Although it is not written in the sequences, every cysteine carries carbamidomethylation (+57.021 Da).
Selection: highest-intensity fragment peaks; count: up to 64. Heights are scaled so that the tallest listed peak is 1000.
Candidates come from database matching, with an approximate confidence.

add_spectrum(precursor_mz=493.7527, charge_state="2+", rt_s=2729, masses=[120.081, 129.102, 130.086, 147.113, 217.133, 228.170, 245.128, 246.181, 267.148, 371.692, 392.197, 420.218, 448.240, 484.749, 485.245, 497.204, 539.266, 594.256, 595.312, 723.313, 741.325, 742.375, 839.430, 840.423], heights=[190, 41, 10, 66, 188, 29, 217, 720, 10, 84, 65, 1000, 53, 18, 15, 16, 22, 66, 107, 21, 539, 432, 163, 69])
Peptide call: FPFFSDVK (confidence 99%)
Molecular formula: C50H67N9O12
Precursor error: -0.1 ppm
Neutral mass: 985.491 Da
Residues whose order the peaks leave open: S5-D6
Peak labels:
mz,ion
420.218,y7++
246.181,y2
741.325,b6
742.375,y6
245.128,b2
120.081,immonium F
217.133,a2
839.430,y7
595.312,y5
371.692,y6++
594.256,int. PFFSD
147.113,y1
392.197,b3
448.240,y4
129.102,y1-H2O
228.170,y2-H2O
539.266,b4
723.313,b6-H2O
484.749,precursor-H2O++
497.204,int. FFSD
485.245,precursor-NH3++
130.086,y1-NH3

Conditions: Sample conditions: run type: standard. The method of fragmentation was HCD. Source: synthetic peptides.